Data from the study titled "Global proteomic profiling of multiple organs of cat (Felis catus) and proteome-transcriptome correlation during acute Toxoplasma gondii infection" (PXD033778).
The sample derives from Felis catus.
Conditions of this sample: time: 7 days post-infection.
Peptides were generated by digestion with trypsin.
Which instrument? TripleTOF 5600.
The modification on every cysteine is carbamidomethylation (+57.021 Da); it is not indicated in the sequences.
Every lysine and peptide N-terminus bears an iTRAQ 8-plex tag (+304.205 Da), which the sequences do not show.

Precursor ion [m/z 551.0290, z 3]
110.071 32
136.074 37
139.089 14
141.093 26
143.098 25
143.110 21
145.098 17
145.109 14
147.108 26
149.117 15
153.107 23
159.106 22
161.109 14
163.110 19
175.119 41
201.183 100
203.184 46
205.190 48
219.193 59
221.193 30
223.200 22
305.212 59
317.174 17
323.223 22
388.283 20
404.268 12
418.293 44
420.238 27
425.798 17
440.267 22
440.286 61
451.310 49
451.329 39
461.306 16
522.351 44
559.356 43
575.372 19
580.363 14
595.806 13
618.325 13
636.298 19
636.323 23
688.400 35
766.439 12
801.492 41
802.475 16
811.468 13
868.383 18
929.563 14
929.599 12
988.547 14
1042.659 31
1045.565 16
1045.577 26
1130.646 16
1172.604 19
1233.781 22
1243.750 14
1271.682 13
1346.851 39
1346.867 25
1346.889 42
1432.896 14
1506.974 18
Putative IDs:
* IKLEGIITR | firm
Monoisotopic mass: 1650.0653 Da; Share of listed intensity explained: 19%; Bond coverage: 6 of 8; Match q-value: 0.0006; Protein match: Structural maintenance of chromosomes protein (SMC3, A0ABI7W0R9); Protein positions: 819-827; Stretches of unproven order: I6-T8
Fragment matches:
110.071 32 unknown
136.074 37 unknown
139.089 14 unknown
141.093 26 unknown
143.098 25 unknown
143.110 21 unknown
145.098 17 unknown
145.109 14 unknown
147.108 26 unknown
149.117 15 unknown
153.107 23 unknown
159.106 22 unknown
161.109 14 unknown
163.110 19 unknown
175.119 41 y1+
201.183 100 unknown
203.184 46 unknown
205.190 48 unknown
219.193 59 unknown
221.193 30 unknown
223.200 22 unknown
305.212 59 tag ion
317.174 17 unknown
323.223 22 unknown
388.283 20 unknown
404.268 12 unknown
418.293 44 b1+
420.238 27 unknown
425.798 17 b2++
440.267 22 unknown
440.286 61 unknown
451.310 49 unknown
451.329 39 unknown
461.306 16 unknown
522.351 44 unknown
559.356 43 y5+
575.372 19 b5++
580.363 14 unknown
595.806 13 unknown
618.325 13 unknown
636.298 19 unknown
636.323 23 unknown
688.400 35 y6+
766.439 12 unknown
801.492 41 y7+
802.475 16 unknown
811.468 13 unknown
868.383 18 unknown
929.563 14 unknown
929.599 12 unknown
988.547 14 unknown
1042.659 31 unknown
1045.565 16 unknown
1045.577 26 unknown
1130.646 16 unknown
1172.604 19 unknown
1233.781 22 y8+
1243.750 14 unknown
1271.682 13 unknown
1346.851 39 unknown
1346.867 25 unknown
1346.889 42 unknown
1432.896 14 unknown
1506.974 18 unknown